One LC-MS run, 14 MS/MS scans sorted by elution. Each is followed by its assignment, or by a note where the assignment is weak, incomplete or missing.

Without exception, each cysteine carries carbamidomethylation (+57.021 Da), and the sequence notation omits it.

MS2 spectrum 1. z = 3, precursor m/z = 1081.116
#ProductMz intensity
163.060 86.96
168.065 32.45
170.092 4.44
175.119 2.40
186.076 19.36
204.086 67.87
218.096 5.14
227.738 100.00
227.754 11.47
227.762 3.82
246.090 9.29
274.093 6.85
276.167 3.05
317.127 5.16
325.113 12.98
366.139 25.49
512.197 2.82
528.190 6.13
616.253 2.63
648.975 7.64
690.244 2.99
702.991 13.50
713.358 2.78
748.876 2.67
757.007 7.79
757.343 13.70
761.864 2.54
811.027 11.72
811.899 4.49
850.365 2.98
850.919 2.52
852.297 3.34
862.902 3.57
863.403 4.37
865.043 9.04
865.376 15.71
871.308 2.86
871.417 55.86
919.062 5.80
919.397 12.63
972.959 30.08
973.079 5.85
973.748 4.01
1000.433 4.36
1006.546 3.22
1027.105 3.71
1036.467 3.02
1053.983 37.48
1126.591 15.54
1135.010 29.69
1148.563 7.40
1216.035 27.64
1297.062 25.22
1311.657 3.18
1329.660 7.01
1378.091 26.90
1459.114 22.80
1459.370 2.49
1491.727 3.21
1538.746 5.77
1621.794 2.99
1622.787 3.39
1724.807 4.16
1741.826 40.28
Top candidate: NMANGQPHSVNITR plus an N-glycan near 1703 Da; its composition is open [good, 90%]
Observed mass: 3240.326 Da
Ion assignments:
  175.119 y1
  276.167 y2
  246.090 b2
  317.127 b3
  616.253 b6
  850.365 b8
  1036.467 b10
  919.397 b9-H2O
  218.096 a2
  168.065 ox HexNAc-2H2O
  186.076 ox HexNAc-H2O
  204.086 ox HexNAc
  366.139 ox HexHexNAc
  528.190 ox Hex2HexNAc
  648.975 Y2^3
  702.991 Y3^3
  757.007 Y4^3
  811.027 Y5^3
  871.417 Y1^2
  972.959 Y2^2
  1053.983 Y3^2
  1135.010 Y4^2
  1216.035 Y5^2
  1538.746 Y0
  1741.826 Y1
  757.343 Y4^3 M+1

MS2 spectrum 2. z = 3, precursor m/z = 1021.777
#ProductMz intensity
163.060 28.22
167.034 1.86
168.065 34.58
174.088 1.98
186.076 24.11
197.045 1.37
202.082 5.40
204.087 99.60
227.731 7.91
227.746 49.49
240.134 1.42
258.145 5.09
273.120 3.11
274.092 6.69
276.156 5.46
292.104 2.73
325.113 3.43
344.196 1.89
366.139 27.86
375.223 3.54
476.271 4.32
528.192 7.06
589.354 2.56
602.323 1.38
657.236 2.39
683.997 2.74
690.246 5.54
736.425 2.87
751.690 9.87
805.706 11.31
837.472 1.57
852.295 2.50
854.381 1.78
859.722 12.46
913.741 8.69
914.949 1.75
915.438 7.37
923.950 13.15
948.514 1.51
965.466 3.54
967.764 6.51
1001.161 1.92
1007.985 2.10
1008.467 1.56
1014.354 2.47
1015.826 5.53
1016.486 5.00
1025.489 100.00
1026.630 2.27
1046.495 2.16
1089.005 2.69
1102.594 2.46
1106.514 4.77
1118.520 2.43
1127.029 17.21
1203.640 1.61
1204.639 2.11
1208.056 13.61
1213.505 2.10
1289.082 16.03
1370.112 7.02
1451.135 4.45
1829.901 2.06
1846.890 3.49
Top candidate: NSAENQTHQTFLTVEK, glycosylated (about 1216 Da of glycan, composition uncertain) [good, 90%]
Observed mass: 3062.309 Da
Ion assignments:
  276.156 y2
  375.223 y3
  476.271 y4
  589.354 y5
  736.425 y6
  837.472 y7
  1102.594 y9
  1203.640 y10
  602.323 y10^2
  202.082 b2
  273.120 b3
  258.145 y2-H2O
  174.088 a2
  168.065 ox HexNAc-2H2O
  186.076 ox HexNAc-H2O
  204.087 ox HexNAc
  366.139 ox HexHexNAc
  528.192 ox Hex2HexNAc
  683.997 Y1^3
  751.690 Y2^3
  805.706 Y3^3
  859.722 Y4^3
  913.741 Y5^3
  923.950 Y0^2
  1025.489 Y1^2
  1127.029 Y2^2
  1208.056 Y3^2
  1289.082 Y4^2
  1370.112 Y5^2
  1846.890 Y0
  1204.639 y10 M+1

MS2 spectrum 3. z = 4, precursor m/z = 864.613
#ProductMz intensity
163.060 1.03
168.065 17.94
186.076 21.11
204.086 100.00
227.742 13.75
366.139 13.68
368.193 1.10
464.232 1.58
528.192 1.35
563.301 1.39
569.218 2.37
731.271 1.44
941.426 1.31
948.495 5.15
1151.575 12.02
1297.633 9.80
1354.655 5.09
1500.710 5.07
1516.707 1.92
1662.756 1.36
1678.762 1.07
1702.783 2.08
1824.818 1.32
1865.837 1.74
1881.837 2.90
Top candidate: NATVVWMK plus an N-glycan near 2507 Da; its composition is open [good, 90%]
Observed mass: 3454.423 Da
Ion assignments:
  464.232 y3
  563.301 y4
  368.193 b4-H2O
  168.065 ox HexNAc-2H2O
  186.076 ox HexNAc-H2O
  204.086 ox HexNAc
  366.139 ox HexHexNAc
  528.192 ox Hex2HexNAc
  948.495 Y0
  1151.575 Y1
  1297.633 Y1+Fuc
  1354.655 Y2
  1500.710 Y2+Fuc
  1516.707 Y3
  1678.762 Y4

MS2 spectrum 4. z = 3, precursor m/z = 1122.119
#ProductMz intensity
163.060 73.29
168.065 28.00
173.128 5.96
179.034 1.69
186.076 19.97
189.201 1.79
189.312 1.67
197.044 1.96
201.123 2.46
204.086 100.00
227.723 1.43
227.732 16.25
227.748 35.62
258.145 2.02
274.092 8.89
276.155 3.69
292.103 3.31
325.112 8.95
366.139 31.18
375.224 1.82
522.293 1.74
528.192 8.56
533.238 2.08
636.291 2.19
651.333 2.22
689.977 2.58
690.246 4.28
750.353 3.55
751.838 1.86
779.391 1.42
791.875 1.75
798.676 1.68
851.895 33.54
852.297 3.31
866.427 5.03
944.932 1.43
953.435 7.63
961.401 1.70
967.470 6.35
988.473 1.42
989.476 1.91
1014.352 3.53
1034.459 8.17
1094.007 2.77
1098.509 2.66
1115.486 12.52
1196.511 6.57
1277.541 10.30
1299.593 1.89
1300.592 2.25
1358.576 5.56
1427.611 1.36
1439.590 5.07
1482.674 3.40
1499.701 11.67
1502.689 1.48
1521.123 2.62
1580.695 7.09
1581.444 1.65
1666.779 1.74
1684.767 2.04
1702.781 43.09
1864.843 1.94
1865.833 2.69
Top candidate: SISNMTSQEFVEK with an N-glycan of about 1865 Da, composition not settled [good, 90%]
Observed mass: 3363.335 Da
Ion assignments:
  276.155 y2
  375.224 y3
  522.293 y4
  651.333 y5
  779.391 y6
  866.427 y7
  967.470 y8
  1098.509 y9
  1299.593 y11
  201.123 b2
  533.238 b5
  258.145 y2-H2O
  961.401 b9-NH3
  173.128 a2
  168.065 ox HexNAc-2H2O
  186.076 ox HexNAc-H2O
  204.086 ox HexNAc
  366.139 ox HexHexNAc
  528.192 ox Hex2HexNAc
  689.977 Y3^3
  750.353 Y0^2
  851.895 Y1^2
  953.435 Y2^2
  1034.459 Y3^2
  1115.486 Y4^2
  1196.511 Y5^2
  1499.701 Y0
  1702.781 Y1
  1300.592 y11 M+1

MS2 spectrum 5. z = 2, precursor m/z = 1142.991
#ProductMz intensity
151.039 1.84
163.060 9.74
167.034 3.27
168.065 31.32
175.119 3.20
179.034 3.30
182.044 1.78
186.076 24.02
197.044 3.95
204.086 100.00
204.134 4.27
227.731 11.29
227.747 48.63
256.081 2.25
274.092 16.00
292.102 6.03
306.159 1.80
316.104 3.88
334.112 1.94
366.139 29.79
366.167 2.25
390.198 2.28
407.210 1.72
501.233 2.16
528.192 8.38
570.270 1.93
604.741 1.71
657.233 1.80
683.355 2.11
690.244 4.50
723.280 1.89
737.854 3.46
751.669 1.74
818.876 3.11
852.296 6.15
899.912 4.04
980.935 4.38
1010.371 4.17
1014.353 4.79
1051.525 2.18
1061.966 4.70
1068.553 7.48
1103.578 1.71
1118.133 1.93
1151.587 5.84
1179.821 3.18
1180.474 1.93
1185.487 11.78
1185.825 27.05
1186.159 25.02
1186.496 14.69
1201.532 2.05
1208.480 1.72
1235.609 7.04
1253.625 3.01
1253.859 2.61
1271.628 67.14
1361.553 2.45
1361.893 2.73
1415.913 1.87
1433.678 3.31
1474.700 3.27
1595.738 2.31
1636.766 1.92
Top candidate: NGTILYTMR with an N-glycan of about 1216 Da, composition not settled [good, 90%]
Observed mass: 2283.967 Da
Ion assignments:
  175.119 y1
  306.159 y2
  407.210 y3
  570.270 y4
  683.355 y5
  168.065 ox HexNAc-2H2O
  186.076 ox HexNAc-H2O
  204.086 ox HexNAc
  366.139 ox HexHexNAc
  528.192 ox Hex2HexNAc
  737.854 Y2^2
  818.876 Y3^2
  899.912 Y4^2
  980.935 Y5^2
  1068.553 Y0
  1271.628 Y1
  1474.700 Y2
  1636.766 Y3

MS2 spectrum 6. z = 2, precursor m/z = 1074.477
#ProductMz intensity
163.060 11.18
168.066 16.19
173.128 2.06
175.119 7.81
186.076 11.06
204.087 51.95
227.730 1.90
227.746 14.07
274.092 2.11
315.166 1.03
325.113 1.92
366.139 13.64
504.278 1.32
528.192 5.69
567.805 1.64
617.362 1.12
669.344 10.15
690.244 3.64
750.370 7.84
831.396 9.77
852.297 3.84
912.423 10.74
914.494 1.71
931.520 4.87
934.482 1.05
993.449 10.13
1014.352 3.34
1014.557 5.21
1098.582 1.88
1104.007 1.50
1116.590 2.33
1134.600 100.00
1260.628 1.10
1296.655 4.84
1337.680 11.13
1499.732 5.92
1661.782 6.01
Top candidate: SIN(HexNAc2Hex5)LTLDR [good, 90%]
PTMs: an N-glycan of composition HexNAc2Hex5 on N3
Bond coverage: 3 of 7
Observed mass: 2146.939 Da
Order taken from the database: S1-N3, T5-D7
Ion assignments:
  175.119 y1
  504.278 y4
  617.362 y5
  315.166 b3
  173.128 a2
  168.066 ox HexNAc-2H2O
  186.076 ox HexNAc-H2O
  204.087 ox HexNAc
  366.139 ox HexHexNAc
  528.192 ox Hex2HexNAc
  567.805 Y1^2
  669.344 Y2^2
  750.370 Y3^2
  831.396 Y4^2
  912.423 Y5^2
  931.520 Y0
  1134.600 Y1
  1337.680 Y2
  1499.732 Y3
  1661.782 Y4

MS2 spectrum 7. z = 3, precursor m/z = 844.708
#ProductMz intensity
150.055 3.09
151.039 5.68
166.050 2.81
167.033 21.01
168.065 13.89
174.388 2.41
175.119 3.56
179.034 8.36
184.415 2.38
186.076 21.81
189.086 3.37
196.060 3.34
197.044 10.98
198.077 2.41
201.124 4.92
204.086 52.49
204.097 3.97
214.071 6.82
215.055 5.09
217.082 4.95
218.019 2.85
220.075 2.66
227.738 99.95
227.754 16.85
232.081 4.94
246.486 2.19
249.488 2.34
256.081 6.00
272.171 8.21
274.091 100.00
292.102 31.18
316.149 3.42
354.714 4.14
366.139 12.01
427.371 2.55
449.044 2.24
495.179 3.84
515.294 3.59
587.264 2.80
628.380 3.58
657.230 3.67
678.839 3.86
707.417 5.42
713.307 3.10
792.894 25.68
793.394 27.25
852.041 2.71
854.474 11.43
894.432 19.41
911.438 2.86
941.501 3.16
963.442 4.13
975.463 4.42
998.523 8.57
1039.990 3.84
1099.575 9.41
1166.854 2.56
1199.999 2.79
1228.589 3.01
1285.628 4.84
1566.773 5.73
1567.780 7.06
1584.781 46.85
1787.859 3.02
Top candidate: EVAGETGSPELSGVPR with O-linked sugar of composition HexNAc1Hex1NeuAc2 (+947.323 Da); the site is not settled [good, 90%]
Observed mass: 2531.102 Da
Ion assignments:
  175.119 y1
  272.171 y2
  515.294 y5
  628.380 y6
  854.474 y8
  941.501 y9
  998.523 y10
  1099.575 y11
  1285.628 y13
  678.839 y14^2
  587.264 b6
  713.307 b8-H2O
  201.124 a2
  168.065 ox HexNAc-2H2O
  186.076 ox HexNAc-H2O
  204.086 ox HexNAc
  274.091 ox NeuAc-H2O
  292.102 ox NeuAc
  366.139 ox HexHexNAc
  657.230 ox HexHexNAcNeuAc
  792.894 Y0^2
  894.432 Y1^2
  1584.781 Y0
  1787.859 Y1
  793.394 Y0^2 M+1

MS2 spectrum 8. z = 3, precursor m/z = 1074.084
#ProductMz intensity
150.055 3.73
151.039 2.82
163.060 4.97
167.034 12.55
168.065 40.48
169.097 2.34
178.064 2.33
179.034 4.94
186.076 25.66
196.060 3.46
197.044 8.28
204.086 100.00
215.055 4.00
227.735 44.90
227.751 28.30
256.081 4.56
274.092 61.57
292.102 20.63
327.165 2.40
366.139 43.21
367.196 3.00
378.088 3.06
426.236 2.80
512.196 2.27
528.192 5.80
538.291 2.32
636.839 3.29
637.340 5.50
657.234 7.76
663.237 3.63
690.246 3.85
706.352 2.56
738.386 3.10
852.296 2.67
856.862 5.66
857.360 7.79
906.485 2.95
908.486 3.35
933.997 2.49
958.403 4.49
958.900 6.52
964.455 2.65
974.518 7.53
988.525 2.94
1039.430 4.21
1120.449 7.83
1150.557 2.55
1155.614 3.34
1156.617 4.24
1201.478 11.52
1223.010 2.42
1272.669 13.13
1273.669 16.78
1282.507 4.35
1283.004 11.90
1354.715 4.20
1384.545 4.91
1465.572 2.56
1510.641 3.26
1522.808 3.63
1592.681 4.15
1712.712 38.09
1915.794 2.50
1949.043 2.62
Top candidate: none found
Observed mass: 3219.230 Da

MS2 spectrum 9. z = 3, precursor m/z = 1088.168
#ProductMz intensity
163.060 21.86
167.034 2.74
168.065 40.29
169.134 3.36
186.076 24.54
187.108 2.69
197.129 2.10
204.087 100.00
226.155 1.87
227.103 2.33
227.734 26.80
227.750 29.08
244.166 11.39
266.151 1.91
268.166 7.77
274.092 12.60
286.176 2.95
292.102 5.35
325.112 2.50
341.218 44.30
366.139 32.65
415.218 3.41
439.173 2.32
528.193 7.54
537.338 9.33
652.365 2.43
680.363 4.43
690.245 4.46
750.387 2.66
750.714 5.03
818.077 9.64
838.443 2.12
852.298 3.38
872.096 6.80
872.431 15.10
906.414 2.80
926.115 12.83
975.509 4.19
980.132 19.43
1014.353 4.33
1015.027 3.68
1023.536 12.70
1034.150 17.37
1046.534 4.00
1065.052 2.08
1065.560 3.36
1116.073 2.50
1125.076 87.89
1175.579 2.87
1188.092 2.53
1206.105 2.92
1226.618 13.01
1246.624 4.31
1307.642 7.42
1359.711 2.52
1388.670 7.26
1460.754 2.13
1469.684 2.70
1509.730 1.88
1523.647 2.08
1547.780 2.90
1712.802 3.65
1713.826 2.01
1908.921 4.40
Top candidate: VSVVNSTLAEAHWDPVPPK with an N-glycan of about 1216 Da, composition not settled [good, 90%]
Observed mass: 3261.482 Da
Ion assignments:
  244.166 y2
  341.218 y3
  537.338 y5
  652.365 y6
  838.443 y7
  975.509 y8
  1046.534 y9
  1175.579 y10
  1246.624 y11
  1359.711 y12
  680.363 y12^2
  1460.754 y13
  1547.780 y14
  187.108 b2
  286.176 b3
  1509.730 b14
  226.155 y2-H2O
  872.431 y16-NH3^2
  268.166 b3-H2O
  168.065 ox HexNAc-2H2O
  186.076 ox HexNAc-H2O
  204.087 ox HexNAc
  366.139 ox HexHexNAc
  528.193 ox Hex2HexNAc
  750.387 Y1^3
  818.077 Y2^3
  872.096 Y3^3
  926.115 Y4^3
  980.132 Y5^3
  1023.536 Y0^2
  1125.076 Y1^2
  1226.618 Y2^2
  1307.642 Y3^2
  1388.670 Y4^2
  1469.684 Y5^2
  169.134 PV-CO internal
  197.129 PV internal
  415.218 TLAE internal
  439.173 HWD internal

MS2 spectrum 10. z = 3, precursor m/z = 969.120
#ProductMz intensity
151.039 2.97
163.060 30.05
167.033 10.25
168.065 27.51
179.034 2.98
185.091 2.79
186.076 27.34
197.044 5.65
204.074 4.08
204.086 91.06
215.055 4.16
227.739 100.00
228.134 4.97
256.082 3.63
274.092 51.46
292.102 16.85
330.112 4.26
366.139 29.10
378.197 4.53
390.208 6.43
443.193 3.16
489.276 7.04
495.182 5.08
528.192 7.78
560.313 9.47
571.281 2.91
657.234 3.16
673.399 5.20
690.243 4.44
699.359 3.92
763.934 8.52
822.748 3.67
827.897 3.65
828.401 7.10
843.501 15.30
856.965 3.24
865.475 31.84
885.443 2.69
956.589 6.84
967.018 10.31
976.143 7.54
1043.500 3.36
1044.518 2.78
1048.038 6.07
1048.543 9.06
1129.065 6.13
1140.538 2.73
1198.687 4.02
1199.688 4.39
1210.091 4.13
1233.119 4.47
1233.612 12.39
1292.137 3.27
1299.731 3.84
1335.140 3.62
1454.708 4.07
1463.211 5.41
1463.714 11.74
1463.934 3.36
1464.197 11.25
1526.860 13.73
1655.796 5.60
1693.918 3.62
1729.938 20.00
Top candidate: NLTNQLGLLAVNTR, glycosylated (about 1378 Da of glycan, composition uncertain) [good, 90%]
Observed mass: 2904.338 Da
Ion assignments:
  390.208 y3
  489.276 y4
  560.313 y5
  673.399 y6
  843.501 y8
  956.589 y9
  1198.687 y11
  1299.731 y12
  228.134 b2
  571.281 b5
  168.065 ox HexNAc-2H2O
  186.076 ox HexNAc-H2O
  204.086 ox HexNAc
  366.139 ox HexHexNAc
  528.192 ox Hex2HexNAc
  763.934 Y0^2
  865.475 Y1^2
  967.018 Y2^2
  1048.038 Y3^2
  1129.065 Y4^2
  1210.091 Y5^2
  1526.860 Y0
  1729.938 Y1
  1048.543 Y3^2 M+1
  1199.688 y11 M+1

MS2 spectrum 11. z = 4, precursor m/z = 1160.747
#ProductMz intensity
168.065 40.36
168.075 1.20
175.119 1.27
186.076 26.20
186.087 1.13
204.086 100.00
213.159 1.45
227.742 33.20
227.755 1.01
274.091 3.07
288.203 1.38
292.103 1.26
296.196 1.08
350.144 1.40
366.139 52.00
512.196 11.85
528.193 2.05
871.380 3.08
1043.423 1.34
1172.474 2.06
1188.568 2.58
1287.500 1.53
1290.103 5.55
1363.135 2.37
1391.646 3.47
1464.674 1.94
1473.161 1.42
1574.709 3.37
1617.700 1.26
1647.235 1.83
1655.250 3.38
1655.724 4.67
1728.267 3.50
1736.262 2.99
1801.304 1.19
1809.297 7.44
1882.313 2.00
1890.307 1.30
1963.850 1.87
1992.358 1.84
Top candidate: VLTLAN(HexNAc5Hex5Fuc1NeuAc1)FTTKDEGDYMCELR as its M+1 isotope [good, 90%]
PTMs: an N-glycan of composition HexNAc5Hex5Fuc1NeuAc1 on N6
Bond coverage: 8 of 19
Observed mass: 4638.959 Da (M+1 peak)
Order taken from the database: V1-L2, T3-F7, T8-K10, G13-D14, Y15-E18
Ion assignments:
  175.119 y1
  288.203 y2
  871.380 y6
  1043.423 y8
  1172.474 y9
  1287.500 y10
  1617.700 y13
  213.159 b2
  296.196 b3-H2O
  168.065 ox HexNAc-2H2O
  186.076 ox HexNAc-H2O
  204.086 ox HexNAc
  274.091 ox NeuAc-H2O
  292.103 ox NeuAc
  366.139 ox HexHexNAc
  512.196 ox HexHexNAcFuc
  528.193 ox Hex2HexNAc
  1188.568 Y0^2
  1290.103 Y1^2
  1363.135 Y1+Fuc^2
  1391.646 Y2^2
  1464.674 Y2+Fuc^2
  186.087 AN internal

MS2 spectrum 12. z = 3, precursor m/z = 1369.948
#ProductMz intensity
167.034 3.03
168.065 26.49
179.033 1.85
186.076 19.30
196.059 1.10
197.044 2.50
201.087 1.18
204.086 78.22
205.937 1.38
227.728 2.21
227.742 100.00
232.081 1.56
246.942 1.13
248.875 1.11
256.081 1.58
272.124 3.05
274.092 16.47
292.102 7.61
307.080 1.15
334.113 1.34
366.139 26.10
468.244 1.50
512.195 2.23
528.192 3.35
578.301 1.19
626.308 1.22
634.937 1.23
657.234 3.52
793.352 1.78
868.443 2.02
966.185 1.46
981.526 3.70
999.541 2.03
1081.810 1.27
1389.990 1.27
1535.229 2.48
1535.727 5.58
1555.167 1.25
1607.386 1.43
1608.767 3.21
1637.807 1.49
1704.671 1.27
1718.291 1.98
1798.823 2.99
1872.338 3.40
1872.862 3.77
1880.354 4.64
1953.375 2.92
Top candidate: none found
Observed mass: 4106.822 Da

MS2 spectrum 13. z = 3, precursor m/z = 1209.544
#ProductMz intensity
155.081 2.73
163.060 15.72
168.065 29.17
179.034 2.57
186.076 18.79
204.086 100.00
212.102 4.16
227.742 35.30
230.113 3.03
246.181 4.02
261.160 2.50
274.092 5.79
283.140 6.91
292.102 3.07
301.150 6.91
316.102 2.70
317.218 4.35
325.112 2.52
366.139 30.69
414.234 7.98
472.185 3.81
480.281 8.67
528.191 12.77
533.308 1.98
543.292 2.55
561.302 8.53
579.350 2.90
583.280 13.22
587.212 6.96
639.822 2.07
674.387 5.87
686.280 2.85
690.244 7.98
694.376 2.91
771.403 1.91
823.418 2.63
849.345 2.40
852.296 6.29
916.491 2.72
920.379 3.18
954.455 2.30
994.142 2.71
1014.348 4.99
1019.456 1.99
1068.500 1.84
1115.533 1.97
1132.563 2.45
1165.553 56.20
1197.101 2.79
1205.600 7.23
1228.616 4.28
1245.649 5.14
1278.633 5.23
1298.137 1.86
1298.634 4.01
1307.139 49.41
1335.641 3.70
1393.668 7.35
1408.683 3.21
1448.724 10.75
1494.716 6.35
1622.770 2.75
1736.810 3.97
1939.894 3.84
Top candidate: ATQLFINQTDIPNMEDVYAVK plus an N-glycan near 1216 Da; its composition is open [good, 90%]
Observed mass: 3625.610 Da
Ion assignments:
  246.181 y2
  317.218 y3
  480.281 y4
  579.350 y5
  694.376 y6
  823.418 y7
  954.455 y8
  1068.500 y9
  1165.553 y10
  583.280 y10^2
  1278.633 y11
  639.822 y11^2
  1393.668 y12
  1494.716 y13
  1622.770 y14
  1736.810 y15
  301.150 b3
  414.234 b4
  561.302 b5
  674.387 b6
  916.491 b8
  1132.563 b10
  1245.649 b11
  155.081 b2-H2O
  283.140 b3-H2O
  543.292 b5-H2O
  771.403 b7-NH3
  1115.533 b10-NH3
  1228.616 b11-NH3
  533.308 a5
  168.065 ox HexNAc-2H2O
  186.076 ox HexNAc-H2O
  204.086 ox HexNAc
  366.139 ox HexHexNAc
  528.191 ox Hex2HexNAc
  1205.600 Y0^2
  1307.139 Y1^2
  1408.683 Y2^2
  212.102 PN internal
  230.113 TQ internal
  261.160 LF internal
  472.185 PNME internal
  587.212 PNMED internal
  686.280 PNMEDV internal

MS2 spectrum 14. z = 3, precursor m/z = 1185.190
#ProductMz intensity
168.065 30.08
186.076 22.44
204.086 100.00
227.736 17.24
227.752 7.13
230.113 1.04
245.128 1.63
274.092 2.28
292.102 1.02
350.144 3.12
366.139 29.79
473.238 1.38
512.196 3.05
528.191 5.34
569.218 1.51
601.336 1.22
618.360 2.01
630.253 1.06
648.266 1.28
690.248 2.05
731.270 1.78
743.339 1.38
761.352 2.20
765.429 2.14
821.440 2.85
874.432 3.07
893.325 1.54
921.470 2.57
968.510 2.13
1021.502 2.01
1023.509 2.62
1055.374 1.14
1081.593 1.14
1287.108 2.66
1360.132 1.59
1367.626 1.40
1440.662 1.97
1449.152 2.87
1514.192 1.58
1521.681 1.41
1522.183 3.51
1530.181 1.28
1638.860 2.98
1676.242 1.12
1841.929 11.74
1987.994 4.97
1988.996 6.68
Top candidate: MTQESALIFPFLNK with an N-glycan of about 1915 Da, composition not settled [good, 90%]
Observed mass: 3552.548 Da
Ion assignments:
  618.360 y5
  765.429 y6
  648.266 b6
  761.352 b7
  874.432 b8
  1021.502 b9
  601.336 y5-NH3
  630.253 b6-H2O
  743.339 b7-H2O
  168.065 ox HexNAc-2H2O
  186.076 ox HexNAc-H2O
  204.086 ox HexNAc
  366.139 ox HexHexNAc
  512.196 ox HexHexNAcFuc
  528.191 ox Hex2HexNAc
  921.470 Y1^2
  1638.860 Y0
  1841.929 Y1
  1987.994 Y1+Fuc
  230.113 TQ internal
  245.128 FP internal
  1988.996 Y1+Fuc M+1

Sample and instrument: Proteolysis: trypsin. The spectra were recorded with HCD fragmentation.